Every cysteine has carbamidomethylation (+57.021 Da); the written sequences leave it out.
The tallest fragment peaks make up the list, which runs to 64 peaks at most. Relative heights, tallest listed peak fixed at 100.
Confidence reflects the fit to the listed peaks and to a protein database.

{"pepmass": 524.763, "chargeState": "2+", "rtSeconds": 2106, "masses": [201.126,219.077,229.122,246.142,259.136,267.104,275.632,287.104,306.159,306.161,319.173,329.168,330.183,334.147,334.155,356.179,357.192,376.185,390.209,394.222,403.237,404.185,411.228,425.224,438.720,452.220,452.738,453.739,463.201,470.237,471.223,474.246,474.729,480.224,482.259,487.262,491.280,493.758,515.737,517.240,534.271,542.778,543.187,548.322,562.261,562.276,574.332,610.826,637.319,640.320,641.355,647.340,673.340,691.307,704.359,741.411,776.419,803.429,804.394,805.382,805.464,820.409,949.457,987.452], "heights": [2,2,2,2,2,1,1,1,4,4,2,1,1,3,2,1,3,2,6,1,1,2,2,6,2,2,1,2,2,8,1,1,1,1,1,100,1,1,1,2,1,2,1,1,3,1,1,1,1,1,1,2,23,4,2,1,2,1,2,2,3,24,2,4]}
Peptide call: VEFWPASGR (prob. 99%)
PTMs: none
Calculated monoisotopic mass: 1047.5138 Da
Neutral mass: 1047.511 Da
Residues whose order the peaks leave open: S7-R9
Labelled peaks: a2 201.126, b2 229.122, internal FW-CO 306.159, y3 319.173, internal FW 334.155, b3 376.185, y4 390.209, internal EFW 463.201, y5-NH3 470.237, y5 487.262, a4 534.271, b4 562.261, y6 673.340, y7 820.409, y8 949.457

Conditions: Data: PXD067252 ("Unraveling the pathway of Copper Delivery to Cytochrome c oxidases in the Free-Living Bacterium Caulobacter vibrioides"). The biological source of the sample is Caulobacter vibrioides NA1000. Experimental condition: strain: NA1000; material: whole cells. Proteolytic enzyme: trypsin. For these measurements the instrument was timsTOF Pro.